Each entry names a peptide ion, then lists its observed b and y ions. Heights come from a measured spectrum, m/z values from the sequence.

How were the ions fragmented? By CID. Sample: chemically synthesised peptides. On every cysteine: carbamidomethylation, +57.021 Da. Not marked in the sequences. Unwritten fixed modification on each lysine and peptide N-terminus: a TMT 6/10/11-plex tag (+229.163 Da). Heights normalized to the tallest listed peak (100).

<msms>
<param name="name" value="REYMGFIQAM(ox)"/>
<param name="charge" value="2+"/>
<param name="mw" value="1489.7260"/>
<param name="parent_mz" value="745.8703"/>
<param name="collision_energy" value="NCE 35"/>
<mass>1325.6874 1254.6503 1126.5917 1013.5076 809.4177 663.3473 627.8287 563.7995 507.2574</mass>
<i>8 15 31 23 8 92 100 15 8</i>
<label>"b9" "b8" "b7" "b6" "b4" "b9²⁺" "b8²⁺" "b7²⁺" "b6²⁺"</label>
</msms>

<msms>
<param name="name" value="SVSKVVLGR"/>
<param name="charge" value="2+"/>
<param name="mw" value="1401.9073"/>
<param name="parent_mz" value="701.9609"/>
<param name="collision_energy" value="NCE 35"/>
<mass>1228.8030 1171.7815 1086.7196 1058.6974 987.6512 959.6290 900.6192 860.5605 614.9051 586.3943 543.3613 529.8524 503.3027 494.3293 480.3181 450.8132 444.2929 430.7839 416.2707 345.2245 317.2022 272.1843 232.1404</mass>
<i>53 18 23 20 30 20 12 17 57 54 32 100 8 14 27 8 16 11 13 13 27 1 6</i>
<label>"b8" "b7" "y8" "b6" "y7" "b5" "y6" "b4" "b8²⁺" "b7²⁺" "y5" "b6²⁺" "b3" "y7²⁺" "b5²⁺" "y6²⁺" "y4" "b4²⁺" "b2" "y3" "b1" "y5²⁺" "y2"</label>
</msms>

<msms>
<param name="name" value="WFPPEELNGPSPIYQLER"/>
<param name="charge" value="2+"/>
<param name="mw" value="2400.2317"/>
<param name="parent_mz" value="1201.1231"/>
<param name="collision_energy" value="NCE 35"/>
<mass>1985.9967 1985.0006 1856.9420 1838.9283 1741.8755 1693.8788 1644.8228 1515.7802 1483.7419 1386.7375 1299.6571 1273.6536 1242.6356 1159.6106 1128.5928 1102.5891 1015.5087 1005.5364 993.5020 919.9678 918.5043 886.4661 871.4414 821.4516 757.4235 708.3675 660.3707 563.3179 545.3042 417.2456 416.2495</mass>
<i>19 1 2 94 17 3 5 14 6 18 5 17 12 100 13 15 17 4 9 61 12 11 3 1 1 8 3 59 3 5 28</i>
<label>"y17" "b15" "b14" "y16" "y15" "b13" "y14" "y13" "b11" "y12" "b9" "y11" "b8" "y10" "b7" "y9" "b6" "y8" "y17²⁺" "y16²⁺" "y7" "b5" "y15²⁺" "y6" "b4" "y5" "b3" "b2" "y4" "y3" "b1"</label>
</msms>

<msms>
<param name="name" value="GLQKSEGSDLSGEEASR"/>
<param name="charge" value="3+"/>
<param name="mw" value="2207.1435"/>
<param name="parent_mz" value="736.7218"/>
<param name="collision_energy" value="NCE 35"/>
<mass>1323.5659 1236.5338 1107.4912 1101.6669 1050.4698 1017.5232 974.0072 972.6243 963.4378 961.4869 938.4886 904.9448 873.9673 848.4108 840.9155 809.4460 780.9353 680.8773 648.2947 623.3638 591.2733 579.8478 551.3370 528.3343 486.8158 462.2307 443.2997 400.2757 333.1881 287.1917</mass>
<i>2 2 11 2 3 17 10 1 4 4 28 5 28 36 5 8 10 100 5 6 2 5 29 4 7 9 7 3 6 1</i>
<label>"y13" "y12" "y11" "b6" "y10" "b16²⁺" "b15²⁺" "b5" "y9" "y16²⁺" "b14²⁺" "y15²⁺" "b13²⁺" "y8" "y14²⁺" "b12²⁺" "b11²⁺" "b9²⁺" "y6" "b8²⁺" "y5" "b7²⁺" "b6²⁺" "b3" "b5²⁺" "y4" "b4²⁺" "b2" "y3" "b1"</label>
</msms>